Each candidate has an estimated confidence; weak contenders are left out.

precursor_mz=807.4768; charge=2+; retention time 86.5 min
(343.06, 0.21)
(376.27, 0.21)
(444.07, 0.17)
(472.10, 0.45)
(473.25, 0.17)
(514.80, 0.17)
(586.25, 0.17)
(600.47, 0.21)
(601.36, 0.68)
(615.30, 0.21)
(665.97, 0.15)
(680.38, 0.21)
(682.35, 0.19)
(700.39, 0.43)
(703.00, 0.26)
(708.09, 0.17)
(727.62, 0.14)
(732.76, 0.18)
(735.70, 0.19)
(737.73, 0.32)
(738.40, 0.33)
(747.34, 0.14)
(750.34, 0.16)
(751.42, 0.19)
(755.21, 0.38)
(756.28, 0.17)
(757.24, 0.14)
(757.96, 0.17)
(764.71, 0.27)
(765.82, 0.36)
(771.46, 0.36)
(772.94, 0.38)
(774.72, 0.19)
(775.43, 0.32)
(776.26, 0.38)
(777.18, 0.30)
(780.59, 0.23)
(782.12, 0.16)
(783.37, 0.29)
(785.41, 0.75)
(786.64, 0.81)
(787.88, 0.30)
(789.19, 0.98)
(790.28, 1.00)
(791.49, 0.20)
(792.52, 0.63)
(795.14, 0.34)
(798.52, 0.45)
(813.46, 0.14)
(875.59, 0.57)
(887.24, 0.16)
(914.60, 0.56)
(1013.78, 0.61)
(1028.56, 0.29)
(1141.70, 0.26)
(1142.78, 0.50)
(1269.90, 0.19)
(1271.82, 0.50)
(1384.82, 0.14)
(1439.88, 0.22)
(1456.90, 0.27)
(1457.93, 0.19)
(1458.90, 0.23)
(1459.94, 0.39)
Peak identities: y5 (586.25), y7 (813.46), y8 (914.60), y9 (1013.78), y10 (1142.78), y11 (1271.82), b1 (343.06), b3 (601.36), b4 (700.39), b7 (1028.56), b7^2 (514.80), b8 (1141.70), b9 (1269.90), b11 (1439.88), b4-H2O (682.35), b5-H2O (783.37), precursor-H2O^2 (798.52)
Candidate peptides:
#1 (+229.16)-LEEVTGK(+42.01)LQVAR 99%
Modifications: a TMT 6/10/11-plex tag on the N-terminus and acetylation on K7; Molecular formula: C68[13C]4H125N18[15N]O22; Mass error: +2.4 ppm; Bonds covered: 9 of 11; Source protein: Pre-mRNA-processing factor 6 (PRPF6, O94906); Position in protein: 318-329; Species: Homo sapiens; Precursor neutral mass: 1612.939 Da

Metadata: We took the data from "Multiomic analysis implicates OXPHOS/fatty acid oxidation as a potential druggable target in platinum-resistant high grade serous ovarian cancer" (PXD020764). The sample derives from Homo sapiens. The sample: material: cells; health: high grade serous ovarian cancer; extract: acetyl-lysine peptide enrichment (acetylome); multiplexed conditions: cell line pairs (platinum-sensitive and resistant), carboplatin 8 h, 24 h or vehicle, plus bridge channel. Proteins were subjected to digestion with trypsin. Run on Orbitrap Fusion, fragmented with CID. Expect fragment mass errors of up to 0.5 m/z.